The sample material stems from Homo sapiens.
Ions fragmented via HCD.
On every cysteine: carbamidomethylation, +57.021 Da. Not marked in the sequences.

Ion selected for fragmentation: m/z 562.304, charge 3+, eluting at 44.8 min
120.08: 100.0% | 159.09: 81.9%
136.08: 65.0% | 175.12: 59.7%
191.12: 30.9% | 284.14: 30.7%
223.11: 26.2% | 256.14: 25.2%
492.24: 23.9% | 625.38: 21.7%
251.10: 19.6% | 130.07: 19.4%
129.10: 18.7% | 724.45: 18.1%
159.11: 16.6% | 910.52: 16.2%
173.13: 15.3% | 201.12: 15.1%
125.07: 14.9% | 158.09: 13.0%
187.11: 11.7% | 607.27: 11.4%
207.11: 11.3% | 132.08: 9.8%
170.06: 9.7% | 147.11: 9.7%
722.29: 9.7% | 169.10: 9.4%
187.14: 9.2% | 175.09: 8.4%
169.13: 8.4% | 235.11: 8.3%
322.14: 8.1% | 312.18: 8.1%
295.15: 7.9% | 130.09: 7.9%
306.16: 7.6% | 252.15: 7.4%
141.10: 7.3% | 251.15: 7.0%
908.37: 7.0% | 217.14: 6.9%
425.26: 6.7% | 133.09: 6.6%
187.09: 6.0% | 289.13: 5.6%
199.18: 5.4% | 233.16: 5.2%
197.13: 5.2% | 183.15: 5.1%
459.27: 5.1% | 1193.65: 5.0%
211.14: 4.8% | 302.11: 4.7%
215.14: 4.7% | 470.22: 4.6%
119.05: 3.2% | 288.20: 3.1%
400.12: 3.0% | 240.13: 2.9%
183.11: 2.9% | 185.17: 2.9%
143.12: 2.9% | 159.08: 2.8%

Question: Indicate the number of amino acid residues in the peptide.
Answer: 14 residues long.

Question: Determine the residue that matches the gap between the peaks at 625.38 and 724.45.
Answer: Gap 99.07: valine (V), residue mass 99.07.

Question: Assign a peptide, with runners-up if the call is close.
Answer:
#1 VSYAAPWWVSLLHR, probability 99%

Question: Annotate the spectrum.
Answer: 159.09: imm. W; 136.08: imm. Y; 175.12: y1; 625.38: y5; 724.45: y6; 159.11: a2; 910.52: y7; 158.09: y1-NH3; 187.11: b2; 169.10: b2-H2O; 322.14: int(SYA); 312.18: y2; 295.15: y2-NH3; 425.26: y3; 1193.65: y9; 470.22: int(PWW); 240.13: int(AAP)

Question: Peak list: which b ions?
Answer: b2.

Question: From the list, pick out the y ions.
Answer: y1, y2, y3, y5, y6, y7 and y9.